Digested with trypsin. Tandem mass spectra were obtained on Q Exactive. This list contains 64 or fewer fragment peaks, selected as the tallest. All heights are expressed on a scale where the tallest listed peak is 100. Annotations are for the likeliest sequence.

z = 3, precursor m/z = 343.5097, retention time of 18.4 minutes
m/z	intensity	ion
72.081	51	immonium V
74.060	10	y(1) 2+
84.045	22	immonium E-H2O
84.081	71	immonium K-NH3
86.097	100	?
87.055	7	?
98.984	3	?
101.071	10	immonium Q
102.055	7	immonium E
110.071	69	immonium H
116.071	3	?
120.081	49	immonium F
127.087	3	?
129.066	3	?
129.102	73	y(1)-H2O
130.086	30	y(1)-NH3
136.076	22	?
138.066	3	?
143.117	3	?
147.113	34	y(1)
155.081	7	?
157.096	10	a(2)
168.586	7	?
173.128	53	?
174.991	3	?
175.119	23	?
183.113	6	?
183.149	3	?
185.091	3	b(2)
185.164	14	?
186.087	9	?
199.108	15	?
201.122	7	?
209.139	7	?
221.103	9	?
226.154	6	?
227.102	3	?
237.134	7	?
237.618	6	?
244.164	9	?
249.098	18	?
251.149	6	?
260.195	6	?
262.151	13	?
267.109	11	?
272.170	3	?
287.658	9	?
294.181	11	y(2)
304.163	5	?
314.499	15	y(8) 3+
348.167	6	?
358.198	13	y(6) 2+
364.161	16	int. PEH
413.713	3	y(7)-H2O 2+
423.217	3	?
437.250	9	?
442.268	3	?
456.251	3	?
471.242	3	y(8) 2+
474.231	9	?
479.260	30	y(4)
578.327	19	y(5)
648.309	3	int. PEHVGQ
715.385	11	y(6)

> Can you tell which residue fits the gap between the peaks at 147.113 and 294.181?
The gap comes to 147.068. The residue that fits is phenylalanine (F), residue mass 147.068.

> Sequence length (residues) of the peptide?
Length: 9 residues.

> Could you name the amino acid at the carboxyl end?
Lysine (K)

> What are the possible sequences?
{"SPEHVGQFK": "99%"}